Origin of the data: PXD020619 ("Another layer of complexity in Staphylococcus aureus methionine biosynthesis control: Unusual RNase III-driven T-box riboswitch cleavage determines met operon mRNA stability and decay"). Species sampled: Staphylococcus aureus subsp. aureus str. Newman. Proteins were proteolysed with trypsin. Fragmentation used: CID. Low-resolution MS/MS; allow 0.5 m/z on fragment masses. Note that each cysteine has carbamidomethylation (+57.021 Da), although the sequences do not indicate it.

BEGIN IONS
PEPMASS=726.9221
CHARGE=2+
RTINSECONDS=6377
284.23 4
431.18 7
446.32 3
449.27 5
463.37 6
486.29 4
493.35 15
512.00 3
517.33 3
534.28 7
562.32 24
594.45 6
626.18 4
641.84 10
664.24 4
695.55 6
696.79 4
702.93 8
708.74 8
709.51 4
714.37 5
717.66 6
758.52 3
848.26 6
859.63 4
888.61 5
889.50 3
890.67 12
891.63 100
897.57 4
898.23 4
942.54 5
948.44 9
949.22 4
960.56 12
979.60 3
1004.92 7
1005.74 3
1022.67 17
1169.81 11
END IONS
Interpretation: AVIFMPVTTPLQK[+8.0142] - very high
Mods: a heavy SILAC label on K13
Elemental formula: C62[13C]6H113N13[15N]2O17S
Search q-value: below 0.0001
Protein's organism: Staphylococcus aureus
Order taken from the database: A1-V2, P6-V7, P10-K13
Matched peaks: 891.63: y8, 562.32: b5, 1022.67: y9, 493.35: y4, 960.56: b9, 1169.81: y10, 641.84: y11++, 594.45: y5, 695.55: y6, 942.54: b9-H2O, 284.23: b3, 859.63: b8, 446.32: y8++, 512.00: y9++, 758.52: b7